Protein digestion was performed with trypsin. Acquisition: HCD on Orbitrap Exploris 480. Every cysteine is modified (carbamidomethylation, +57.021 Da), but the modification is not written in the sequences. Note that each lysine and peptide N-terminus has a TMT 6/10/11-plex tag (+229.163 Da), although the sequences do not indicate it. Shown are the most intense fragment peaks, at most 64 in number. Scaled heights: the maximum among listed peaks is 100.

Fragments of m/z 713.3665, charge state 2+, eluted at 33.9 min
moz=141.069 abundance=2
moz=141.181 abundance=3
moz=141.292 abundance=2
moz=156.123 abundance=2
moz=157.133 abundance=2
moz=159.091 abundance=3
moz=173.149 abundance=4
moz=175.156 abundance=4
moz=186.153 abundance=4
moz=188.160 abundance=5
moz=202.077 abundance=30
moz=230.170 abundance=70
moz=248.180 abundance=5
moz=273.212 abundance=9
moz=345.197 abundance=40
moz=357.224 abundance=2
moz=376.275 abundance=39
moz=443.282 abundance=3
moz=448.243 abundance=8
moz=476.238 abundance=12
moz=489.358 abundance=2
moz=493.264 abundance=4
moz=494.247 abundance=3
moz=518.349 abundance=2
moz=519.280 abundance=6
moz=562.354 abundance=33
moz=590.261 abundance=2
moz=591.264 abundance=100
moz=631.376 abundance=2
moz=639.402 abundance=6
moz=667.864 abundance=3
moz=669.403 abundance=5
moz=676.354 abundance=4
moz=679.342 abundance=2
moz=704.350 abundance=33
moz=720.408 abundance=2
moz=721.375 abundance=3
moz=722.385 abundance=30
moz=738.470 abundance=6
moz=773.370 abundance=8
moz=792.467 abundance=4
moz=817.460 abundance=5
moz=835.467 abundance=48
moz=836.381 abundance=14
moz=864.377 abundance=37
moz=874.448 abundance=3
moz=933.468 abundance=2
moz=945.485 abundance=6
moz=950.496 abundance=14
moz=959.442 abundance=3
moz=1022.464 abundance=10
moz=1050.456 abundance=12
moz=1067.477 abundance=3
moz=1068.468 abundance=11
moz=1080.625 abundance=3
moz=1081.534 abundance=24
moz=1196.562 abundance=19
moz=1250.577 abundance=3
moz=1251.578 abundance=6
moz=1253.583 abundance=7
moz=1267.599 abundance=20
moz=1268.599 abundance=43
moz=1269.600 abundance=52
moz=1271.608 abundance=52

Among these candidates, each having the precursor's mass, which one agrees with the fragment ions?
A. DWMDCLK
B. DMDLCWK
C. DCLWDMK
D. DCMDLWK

Which one? B, DMDLCWK. The counts of b and y ions that match are 5 for A, 12 for B, 4 for C and 6 for D.

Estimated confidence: 99%
Labelled peaks:
ion	m/z
imm(W)	159.09
tag ion	230.17
b1	345.20
y1	376.28
a2	448.24
b2	476.24
y2	562.35
b3	591.26
a4	676.35
b4	704.35
y3	722.39
y4-H2O	817.46
y4	835.47
a5	836.38
b5	864.38
y5-NH3	933.47
y5	950.50
a6	1022.46
b6	1050.46
y6	1081.53